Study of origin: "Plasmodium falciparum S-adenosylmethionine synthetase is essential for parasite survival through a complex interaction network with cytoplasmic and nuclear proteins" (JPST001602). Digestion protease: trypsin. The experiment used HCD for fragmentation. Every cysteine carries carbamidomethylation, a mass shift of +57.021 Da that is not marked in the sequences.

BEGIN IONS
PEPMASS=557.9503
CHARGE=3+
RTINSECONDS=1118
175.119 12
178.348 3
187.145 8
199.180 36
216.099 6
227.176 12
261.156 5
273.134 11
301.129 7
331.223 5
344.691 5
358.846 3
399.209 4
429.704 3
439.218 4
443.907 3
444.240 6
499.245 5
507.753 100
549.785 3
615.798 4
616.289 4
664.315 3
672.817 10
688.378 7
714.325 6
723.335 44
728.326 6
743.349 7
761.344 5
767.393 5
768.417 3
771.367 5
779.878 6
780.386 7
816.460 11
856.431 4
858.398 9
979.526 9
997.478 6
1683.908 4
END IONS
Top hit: ILTNTDPNDEVERR
How sure: 0.99
Mods: none; Chemical formula: C68H114N22O27; Matched intensity: 68%; Backbone bonds with an ion: 8 of 13; Measured neutral mass: 1670.829 Da; Residues whose order the peaks leave open: T5-D6, P7-D9, E10-E12
Fragment assignments: y1+ (175.119), a2+ (199.180), int(TN) (216.099), b2+ (227.176), y2+ (331.223), y5++ (344.691), y8-NH3++ (499.245), y8++ (507.753), y10++ (615.798), y11++ (672.817), y5+ (688.378), y12-H2O++ (714.325), y12++ (723.335), y13-NH3++ (771.367), y13++ (779.878), y13++ isotope (780.386), y8-NH3+ (997.478)